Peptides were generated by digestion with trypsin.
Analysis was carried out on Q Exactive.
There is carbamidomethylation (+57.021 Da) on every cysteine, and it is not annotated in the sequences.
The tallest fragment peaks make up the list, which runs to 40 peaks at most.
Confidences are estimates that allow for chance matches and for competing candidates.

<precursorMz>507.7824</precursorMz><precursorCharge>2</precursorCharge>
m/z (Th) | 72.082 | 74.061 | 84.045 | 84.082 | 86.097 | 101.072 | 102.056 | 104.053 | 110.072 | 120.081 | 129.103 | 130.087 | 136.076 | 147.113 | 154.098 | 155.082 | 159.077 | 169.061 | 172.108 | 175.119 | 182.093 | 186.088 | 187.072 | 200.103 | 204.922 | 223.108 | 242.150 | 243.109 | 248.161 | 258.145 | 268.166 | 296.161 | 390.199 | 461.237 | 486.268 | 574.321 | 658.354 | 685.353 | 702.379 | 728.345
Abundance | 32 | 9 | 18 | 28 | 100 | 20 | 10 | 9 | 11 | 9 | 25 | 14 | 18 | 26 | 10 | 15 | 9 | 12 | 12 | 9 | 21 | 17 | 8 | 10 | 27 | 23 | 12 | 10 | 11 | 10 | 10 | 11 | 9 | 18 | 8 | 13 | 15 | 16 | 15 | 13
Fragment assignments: [(86.097, "immonium L/I"), (84.082, "immonium K-17"), (147.113, "y1"), (129.103, "y1-18"), (182.093, "b2-18"), (101.072, "a1"), (84.045, "immonium E-18"), (461.237, "y4"), (186.088, "int AN"), (685.353, "y6-17"), (702.379, "y6"), (130.087, "y1-17"), (574.321, "y5"), (172.108, "a2"), (242.150, "int IQ"), (296.161, "b3-17"), (200.103, "b2"), (102.056, "immonium E"), (258.145, "y2-18"), (390.199, "y3")]
Peptide: QAIQLANEK
Probability correct: 99%
Modifications: none; Monoisotopic mass: 1013.5506 Da; Precursor mass error: -0.3 ppm; Bonds covered: 6 of 8; Precursor neutral mass: 1013.550 Da; Order taken from the database: Q1-A2, N7-E8